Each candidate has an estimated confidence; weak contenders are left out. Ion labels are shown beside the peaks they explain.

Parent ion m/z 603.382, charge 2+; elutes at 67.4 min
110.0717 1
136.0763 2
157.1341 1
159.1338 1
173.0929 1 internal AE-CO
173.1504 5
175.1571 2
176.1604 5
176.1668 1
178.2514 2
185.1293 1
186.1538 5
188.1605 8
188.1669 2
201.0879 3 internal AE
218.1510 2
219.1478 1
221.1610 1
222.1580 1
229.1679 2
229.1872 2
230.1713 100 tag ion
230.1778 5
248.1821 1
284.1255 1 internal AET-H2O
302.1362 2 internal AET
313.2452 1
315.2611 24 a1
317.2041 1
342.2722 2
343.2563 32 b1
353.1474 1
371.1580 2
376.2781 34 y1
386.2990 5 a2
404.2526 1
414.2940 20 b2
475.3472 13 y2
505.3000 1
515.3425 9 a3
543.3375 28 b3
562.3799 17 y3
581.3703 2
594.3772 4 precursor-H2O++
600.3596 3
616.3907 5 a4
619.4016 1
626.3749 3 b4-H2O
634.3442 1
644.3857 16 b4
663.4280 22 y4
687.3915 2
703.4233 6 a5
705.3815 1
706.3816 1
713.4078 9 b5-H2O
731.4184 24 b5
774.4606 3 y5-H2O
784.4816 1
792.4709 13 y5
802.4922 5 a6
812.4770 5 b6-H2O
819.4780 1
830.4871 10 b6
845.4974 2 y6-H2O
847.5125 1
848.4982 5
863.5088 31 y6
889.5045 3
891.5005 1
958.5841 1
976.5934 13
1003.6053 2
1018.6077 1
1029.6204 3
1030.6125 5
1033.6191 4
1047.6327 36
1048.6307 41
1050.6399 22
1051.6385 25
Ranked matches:
1. (tmt)-LAETSVK(tmt) | very strong
Mods: a TMT 6/10/11-plex tag on the N-terminus and a TMT 6/10/11-plex tag on K7; Chemical formula: C48[13C]8H98N10[15N]2O16; Calculated monoisotopic mass: 1204.7433 Da; Backbone bonds with an ion: 6 of 6; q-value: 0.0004; From protein: Acriflavin resistance protein (Dhaf_4520, B8FWM3)

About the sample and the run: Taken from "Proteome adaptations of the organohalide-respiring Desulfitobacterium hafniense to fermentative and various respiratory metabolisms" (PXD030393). Species: Desulfitobacterium hafniense DCB-2. Sample conditions: strain: DCB-2; material: cells; extract: OFF-Gel peptide fraction; fraction: 07. The sample was digested using trypsin. MS2 spectra: HCD, acquired on Orbitrap Fusion Lumos.